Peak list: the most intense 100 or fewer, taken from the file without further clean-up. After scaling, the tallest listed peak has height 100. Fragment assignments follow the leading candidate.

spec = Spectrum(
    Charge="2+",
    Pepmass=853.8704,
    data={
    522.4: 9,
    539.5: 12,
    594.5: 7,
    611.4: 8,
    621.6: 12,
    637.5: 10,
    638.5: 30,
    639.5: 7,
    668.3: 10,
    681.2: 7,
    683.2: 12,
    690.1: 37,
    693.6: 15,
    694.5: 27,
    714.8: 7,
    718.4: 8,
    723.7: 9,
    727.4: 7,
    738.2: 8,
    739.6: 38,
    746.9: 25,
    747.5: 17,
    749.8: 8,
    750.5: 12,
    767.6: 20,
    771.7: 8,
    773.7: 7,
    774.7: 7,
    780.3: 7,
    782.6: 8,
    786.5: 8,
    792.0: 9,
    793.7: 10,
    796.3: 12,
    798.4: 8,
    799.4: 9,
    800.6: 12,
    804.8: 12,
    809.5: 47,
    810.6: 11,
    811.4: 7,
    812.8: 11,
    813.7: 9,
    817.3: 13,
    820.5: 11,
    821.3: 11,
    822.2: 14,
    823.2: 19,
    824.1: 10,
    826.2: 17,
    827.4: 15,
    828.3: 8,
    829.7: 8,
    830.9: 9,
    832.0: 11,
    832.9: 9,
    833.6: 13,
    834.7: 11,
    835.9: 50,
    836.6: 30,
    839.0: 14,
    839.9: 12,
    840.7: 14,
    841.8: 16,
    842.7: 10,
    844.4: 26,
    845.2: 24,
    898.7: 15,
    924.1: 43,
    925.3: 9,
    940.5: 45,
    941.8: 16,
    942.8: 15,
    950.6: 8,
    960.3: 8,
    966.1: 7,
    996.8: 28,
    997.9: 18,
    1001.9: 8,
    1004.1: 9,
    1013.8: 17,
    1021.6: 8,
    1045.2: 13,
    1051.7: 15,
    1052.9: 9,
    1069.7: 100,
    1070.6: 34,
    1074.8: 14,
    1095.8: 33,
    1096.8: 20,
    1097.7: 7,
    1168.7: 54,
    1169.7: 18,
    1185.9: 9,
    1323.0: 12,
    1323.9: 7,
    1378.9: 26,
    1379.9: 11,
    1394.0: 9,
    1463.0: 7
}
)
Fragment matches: 637.5 -> y5, 694.5 -> y6 +G, 809.5 -> y7 +D, 940.5 -> y8 +M, 1069.7 -> y9 +E, 1168.7 -> y10 +V, 1378.9 -> y12 +PI, 690.1 -> y12(2+), 804.8 -> y14(2+) +DN, 539.5 -> b5, 638.5 -> b6 +V, 767.6 -> b7 +E, 898.7 -> b8 +M, 738.2 -> y13-H2O(2+), 621.6 -> b6-NH3, 750.5 -> b7-NH3, 522.4 -> y4 or b5-NH3, 639.5 -> b6 isotope, 810.6 -> y7 isotope, 1169.7 -> y10 isotope, 1379.9 -> y12 isotope
Possible sequences:
  VDNPIVEMDGDEM(ox)AR (0.99)
Elemental formula: C68H111N19O28S2 | Error: -1.5 ppm | Bond coverage: 8 of 14 | Observed mass: 1705.726 Da | Stretches of unproven order: D2-N3, P4-I5, D11-R15

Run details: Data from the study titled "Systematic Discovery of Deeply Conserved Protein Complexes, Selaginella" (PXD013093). The sample originates from Selaginella moellendorffii. Sample details: run type: fraction series; material: green tissue; extract: native protein extract, size exclusion chromatography; fraction: SEC fraction 23. The peptides result from digestion with trypsin. Measurements were performed with Orbitrap Fusion Lumos as the instrument. Low-resolution MS/MS; allow 0.5 m/z on fragment masses.